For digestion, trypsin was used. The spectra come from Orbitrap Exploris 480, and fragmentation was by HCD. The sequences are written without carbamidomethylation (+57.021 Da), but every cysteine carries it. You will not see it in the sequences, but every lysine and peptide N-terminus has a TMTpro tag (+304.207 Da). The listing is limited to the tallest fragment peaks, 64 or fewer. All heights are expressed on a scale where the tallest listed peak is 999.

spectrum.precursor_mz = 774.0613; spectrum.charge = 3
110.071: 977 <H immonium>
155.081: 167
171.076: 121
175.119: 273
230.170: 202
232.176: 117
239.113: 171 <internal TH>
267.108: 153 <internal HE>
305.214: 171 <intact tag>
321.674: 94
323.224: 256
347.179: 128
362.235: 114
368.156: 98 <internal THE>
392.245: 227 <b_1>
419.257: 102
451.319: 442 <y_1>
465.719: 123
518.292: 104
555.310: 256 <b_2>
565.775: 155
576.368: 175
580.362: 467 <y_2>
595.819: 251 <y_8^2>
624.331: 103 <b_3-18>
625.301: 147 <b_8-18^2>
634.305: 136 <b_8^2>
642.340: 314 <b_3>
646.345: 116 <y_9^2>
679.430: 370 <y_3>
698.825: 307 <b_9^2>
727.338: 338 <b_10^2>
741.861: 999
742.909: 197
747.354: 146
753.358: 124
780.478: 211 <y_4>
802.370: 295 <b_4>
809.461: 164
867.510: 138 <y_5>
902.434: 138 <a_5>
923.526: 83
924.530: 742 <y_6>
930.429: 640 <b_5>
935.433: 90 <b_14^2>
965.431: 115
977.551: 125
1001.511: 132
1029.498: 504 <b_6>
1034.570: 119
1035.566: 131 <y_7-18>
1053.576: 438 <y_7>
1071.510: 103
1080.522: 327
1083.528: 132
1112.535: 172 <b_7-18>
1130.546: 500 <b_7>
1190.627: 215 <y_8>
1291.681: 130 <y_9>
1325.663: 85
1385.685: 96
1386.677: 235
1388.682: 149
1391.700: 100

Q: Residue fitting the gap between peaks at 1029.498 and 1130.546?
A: Gap: 101.048 | Match: threonine (T) | Residue mass: 101.048

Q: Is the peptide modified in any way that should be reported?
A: No modifications to list.

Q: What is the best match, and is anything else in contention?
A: SYSCQVTHEGSTVEK
Confidence: 99%